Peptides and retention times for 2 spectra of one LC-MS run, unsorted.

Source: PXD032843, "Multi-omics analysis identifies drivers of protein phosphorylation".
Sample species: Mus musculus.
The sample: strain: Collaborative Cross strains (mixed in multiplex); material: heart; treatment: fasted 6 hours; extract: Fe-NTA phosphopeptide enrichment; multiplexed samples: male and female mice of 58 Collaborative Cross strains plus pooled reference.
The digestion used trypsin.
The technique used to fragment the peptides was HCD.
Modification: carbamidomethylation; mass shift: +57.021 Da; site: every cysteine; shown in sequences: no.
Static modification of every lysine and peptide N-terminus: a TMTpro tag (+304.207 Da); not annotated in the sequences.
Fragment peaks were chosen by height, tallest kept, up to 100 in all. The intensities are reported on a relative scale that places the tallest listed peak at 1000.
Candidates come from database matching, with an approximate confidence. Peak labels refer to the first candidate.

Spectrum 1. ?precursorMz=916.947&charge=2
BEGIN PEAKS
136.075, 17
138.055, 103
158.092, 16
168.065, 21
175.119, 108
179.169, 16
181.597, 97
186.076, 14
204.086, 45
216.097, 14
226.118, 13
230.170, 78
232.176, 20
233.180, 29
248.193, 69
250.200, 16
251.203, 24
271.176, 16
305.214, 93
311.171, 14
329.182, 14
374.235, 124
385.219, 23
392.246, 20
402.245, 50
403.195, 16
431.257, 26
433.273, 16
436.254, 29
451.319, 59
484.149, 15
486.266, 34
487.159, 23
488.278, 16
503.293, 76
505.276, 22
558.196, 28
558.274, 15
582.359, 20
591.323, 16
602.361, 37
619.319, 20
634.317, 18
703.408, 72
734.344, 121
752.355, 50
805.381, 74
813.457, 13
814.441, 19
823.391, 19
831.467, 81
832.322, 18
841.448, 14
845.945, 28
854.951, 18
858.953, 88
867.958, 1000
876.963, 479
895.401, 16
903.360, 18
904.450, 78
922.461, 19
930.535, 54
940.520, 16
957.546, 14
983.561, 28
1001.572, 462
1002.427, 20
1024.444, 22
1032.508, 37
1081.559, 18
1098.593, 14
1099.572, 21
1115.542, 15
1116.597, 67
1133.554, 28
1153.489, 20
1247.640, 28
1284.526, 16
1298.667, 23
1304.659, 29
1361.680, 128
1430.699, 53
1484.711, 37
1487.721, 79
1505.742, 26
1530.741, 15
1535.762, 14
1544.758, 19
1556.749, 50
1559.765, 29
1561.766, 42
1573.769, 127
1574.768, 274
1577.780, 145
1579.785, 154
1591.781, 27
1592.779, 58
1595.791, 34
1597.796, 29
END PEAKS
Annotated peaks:
158.09 y1-NH3
175.12 y1
216.10 int(TGG)
271.18 y2-NH3
305.21 tag ion
311.17 int(VQT-H2O)
329.18 int(VQT)
385.22 y4-NH3
402.25 y4
431.26 b2-H3PO4
486.27 y5-NH3
488.28 b3-H3PO4
503.29 y5
602.36 y6
619.32 b4-H3PO4
703.41 y7
734.34 b5-H3PO4
805.38 b6-H3PO4
813.46 y8-H2O
814.44 y8-NH3
831.47 y8
832.32 b5
867.96 parent-H3PO4^2
903.36 b6
904.45 b7-H3PO4
930.54 y9
983.56 y10-H2O
1001.57 y10
1002.43 b7
1032.51 b8-H3PO4
1098.59 y11-H2O
1099.57 y11-NH3
1116.60 y11
1133.55 b9-H3PO4
1247.64 y12
1304.66 y13
1361.68 y14
Proposed sequence: S[Phospho]GGMDAVQTVTGGLR
Confidence: 0.99
Retention time: 78.5 min

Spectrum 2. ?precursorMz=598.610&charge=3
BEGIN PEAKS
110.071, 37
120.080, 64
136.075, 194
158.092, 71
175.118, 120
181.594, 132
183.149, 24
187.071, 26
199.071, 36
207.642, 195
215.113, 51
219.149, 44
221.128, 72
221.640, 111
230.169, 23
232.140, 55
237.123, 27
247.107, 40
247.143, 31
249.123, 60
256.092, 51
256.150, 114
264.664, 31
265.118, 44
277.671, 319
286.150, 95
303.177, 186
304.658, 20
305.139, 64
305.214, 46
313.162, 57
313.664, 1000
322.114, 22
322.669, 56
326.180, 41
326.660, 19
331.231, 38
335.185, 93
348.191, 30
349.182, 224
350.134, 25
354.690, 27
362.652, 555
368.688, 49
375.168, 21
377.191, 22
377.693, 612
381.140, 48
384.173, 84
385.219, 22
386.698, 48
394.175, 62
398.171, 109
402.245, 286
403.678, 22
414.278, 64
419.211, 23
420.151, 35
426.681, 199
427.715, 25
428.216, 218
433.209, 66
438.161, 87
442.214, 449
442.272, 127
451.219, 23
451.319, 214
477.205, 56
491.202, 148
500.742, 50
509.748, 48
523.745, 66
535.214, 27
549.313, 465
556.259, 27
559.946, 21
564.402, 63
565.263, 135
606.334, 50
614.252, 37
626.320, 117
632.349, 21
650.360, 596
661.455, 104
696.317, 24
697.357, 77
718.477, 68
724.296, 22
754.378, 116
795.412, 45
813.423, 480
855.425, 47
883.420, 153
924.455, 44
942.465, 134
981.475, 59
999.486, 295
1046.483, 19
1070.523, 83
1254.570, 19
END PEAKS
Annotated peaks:
110.07 H immonium
120.08 F immonium
136.08 Y immonium
158.09 y1-NH3
175.12 y1
187.07 int(DA)
215.11 y2-NH3
219.15 int(FV-CO)
221.13 int(TF-CO)
221.64 b1^2
232.14 y2
237.12 int(YT-CO)
247.11 int(YT-H2O)
247.14 int(FV)
249.12 int(TF)
256.15 b2-H3PO4^2
265.12 int(YT)
286.15 y3-NH3
303.18 y3
305.14 b2^2
305.21 tag ion
313.66 b3-H3PO4^2
348.19 int(TFV)
349.18 b4-H3PO4^2
350.13 int(GEY)
362.65 b3^2
377.69 b5-H3PO4^2
385.22 y4-NH3
398.17 b4^2
402.25 y4
414.28 a1
426.68 b5^2
442.21 b6-H3PO4^2
442.27 b1
491.20 b6^2
523.75 b7-H3PO4^2
549.31 y5
614.25 b8-H2O^2
626.32 b3-H3PO4
632.35 y6-H2O
650.36 y6
697.36 b4-H3PO4
724.30 b3
754.38 b5-H3PO4
795.41 y7-H2O
813.42 y7
883.42 b6-H3PO4
924.46 y8-H2O
942.47 y8
981.48 y9-H2O
999.49 y9
1046.48 b7-H3PO4
1070.52 y10
1254.57 y12-H3PO4
Proposed sequence: HS[Phospho]DAGEYTFVAGR
Confidence: 0.99
Retention time: 37.0 min